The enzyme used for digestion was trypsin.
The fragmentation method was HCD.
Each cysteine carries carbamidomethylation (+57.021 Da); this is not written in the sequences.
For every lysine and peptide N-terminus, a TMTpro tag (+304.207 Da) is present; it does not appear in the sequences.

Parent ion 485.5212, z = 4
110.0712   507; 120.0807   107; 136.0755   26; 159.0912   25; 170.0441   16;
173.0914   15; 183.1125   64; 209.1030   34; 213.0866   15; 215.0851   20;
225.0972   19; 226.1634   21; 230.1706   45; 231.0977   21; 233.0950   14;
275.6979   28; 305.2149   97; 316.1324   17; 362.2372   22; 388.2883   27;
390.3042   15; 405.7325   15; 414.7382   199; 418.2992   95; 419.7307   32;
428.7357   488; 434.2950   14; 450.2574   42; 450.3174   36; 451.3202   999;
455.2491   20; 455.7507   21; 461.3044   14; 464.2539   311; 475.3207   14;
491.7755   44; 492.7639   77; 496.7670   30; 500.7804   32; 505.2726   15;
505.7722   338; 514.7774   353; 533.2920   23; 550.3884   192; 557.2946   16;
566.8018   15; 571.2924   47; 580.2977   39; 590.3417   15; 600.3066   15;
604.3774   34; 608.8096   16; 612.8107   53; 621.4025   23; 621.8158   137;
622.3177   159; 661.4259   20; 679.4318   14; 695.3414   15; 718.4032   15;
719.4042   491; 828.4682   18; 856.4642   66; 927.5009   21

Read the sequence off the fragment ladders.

The precursor is at m/z 485.5212, its charge is 4+, and its neutral mass is 1938.056 Da.

y ions in order from the C-terminus, measured from water plus a proton (19.018):
y1 451.3202: +432.3024 = K(+304.21)
y2 550.3884: +99.0682 = V
y3 679.4318: +129.0434 = E
What is left from the last y ion to MH+: 1259.63 = unidentified residues

Stepping through the b ions from the N-terminus, beginning from a proton (1.007):
b1 418.2992: +417.2919 = L/I with the terminal +304.21
b2 604.3774: +186.0782 = W
b3 719.4042: +115.0268 = D
b4 856.4642: +137.0600 = H
b5 927.5009: +71.0367 = A

The complement of y 679.4318 lies 333.14 from b 927.5009: a gap, perhaps F + W

So far the sequence reads LWDHA[333.14 Da]EVK, with masses in place of the unread parts. Any L could be I.

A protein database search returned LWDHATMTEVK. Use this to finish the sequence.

The gap of 333.14 is TMT, calculated 333.136.
Calculated mass 1938.053 Da; observed 1938.056 Da.

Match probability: 99%
Fragment matches: y1 (451.3202), y1 2+ (226.1634), y2 (550.3884), y2 2+ (275.6979), y3 (679.4318), b1 (418.2992), b2 (604.3774), b3 (719.4042), b4 (856.4642), b4 2+ (428.7357), b5 (927.5009), b5 2+ (464.2539), b6 2+ (514.7774), b7 2+ (580.2977), b9 2+ (695.3414), y1-NH3 (434.2950), y3-H2O (661.4259), b4-H2O 2+ (419.7307), b5-H2O 2+ (455.2491), b6-H2O 2+ (505.7722), b7-H2O 2+ (571.2924), b8-H2O 2+ (621.8158), a1 (390.3042), a4 (828.4682), internal-AT (173.0914), internal-HA (209.1030), internal-TE-H2O (213.0866), internal-TM-H2O (215.0851), internal-TE (231.0977), internal-TM (233.0950), H immonium (110.0712), W immonium (159.0912), cleaved tag (305.2149), b5-H2O 2+ isotope (455.7507), b8-H2O 2+ isotope (622.3177)